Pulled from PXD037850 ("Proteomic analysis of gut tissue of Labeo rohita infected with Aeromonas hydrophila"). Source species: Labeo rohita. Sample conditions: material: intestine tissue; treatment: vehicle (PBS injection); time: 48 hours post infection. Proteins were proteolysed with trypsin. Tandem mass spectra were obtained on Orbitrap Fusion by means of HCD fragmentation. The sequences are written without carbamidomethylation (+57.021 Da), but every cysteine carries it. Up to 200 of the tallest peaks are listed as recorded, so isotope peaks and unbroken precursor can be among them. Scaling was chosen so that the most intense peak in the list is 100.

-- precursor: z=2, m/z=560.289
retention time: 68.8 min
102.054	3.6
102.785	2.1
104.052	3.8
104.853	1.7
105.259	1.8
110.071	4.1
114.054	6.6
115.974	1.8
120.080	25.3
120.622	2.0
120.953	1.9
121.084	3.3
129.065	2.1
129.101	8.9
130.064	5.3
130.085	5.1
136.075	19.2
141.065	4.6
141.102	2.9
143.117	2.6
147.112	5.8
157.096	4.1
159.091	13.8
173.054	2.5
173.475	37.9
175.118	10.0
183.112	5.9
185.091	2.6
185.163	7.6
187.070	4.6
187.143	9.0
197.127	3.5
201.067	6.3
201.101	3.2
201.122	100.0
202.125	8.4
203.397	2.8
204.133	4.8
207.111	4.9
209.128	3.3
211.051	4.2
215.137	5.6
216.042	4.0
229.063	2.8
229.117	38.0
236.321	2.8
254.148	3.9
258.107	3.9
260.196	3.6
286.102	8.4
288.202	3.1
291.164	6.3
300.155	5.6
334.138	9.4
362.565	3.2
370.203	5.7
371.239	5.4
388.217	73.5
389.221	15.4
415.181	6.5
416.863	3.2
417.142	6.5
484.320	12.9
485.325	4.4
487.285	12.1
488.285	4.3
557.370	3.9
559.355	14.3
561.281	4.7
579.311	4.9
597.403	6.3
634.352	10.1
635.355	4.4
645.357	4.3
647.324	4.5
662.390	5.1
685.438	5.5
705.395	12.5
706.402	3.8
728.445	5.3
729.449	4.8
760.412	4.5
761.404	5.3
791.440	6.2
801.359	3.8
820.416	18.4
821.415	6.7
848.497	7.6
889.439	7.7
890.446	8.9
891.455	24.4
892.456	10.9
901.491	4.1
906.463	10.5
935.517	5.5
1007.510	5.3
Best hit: DLADAFVPSGK
ID confidence: firm, 99%
Alternative assignments: nothing close
PTMs: none
Molecular formula: C50H78N12O17
Share of listed intensity explained: 54%
Backbone bonds with an ion: 9 of 10
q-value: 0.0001
Species: Labeo rohita
Neutral mass: 1118.563 Da
Residues the ladder does not order: D1-L2
Ions assigned: imm. F = 120.080; imm. F M+1 = 121.084; y1-H2O+ = 129.101; y1-NH3+ = 130.085; y1+ = 147.112; int(PS-CO) = 157.096; int(PS) = 185.091; int(AD) = 187.070; int(VP) = 197.127; a2+ = 201.122; a2+ M+1 = 202.125; y2+ = 204.133; b2+ = 229.117; int(ADA) = 258.107; y3+ = 291.164; b3+ = 300.155; int(DAF) = 334.138; y4-H2O+ = 370.203; y4+ = 388.217; y4+ M+1 = 389.221; b4+ = 415.181; y5+ = 487.285; y5+ M+1 = 488.285; y6+ = 634.352; y6+ M+1 = 635.355; y7+ = 705.395; y7+ M+1 = 706.402; y8+ = 820.416; y8+ M+1 = 821.415; y9+ = 891.455; y9+ M+1 = 892.456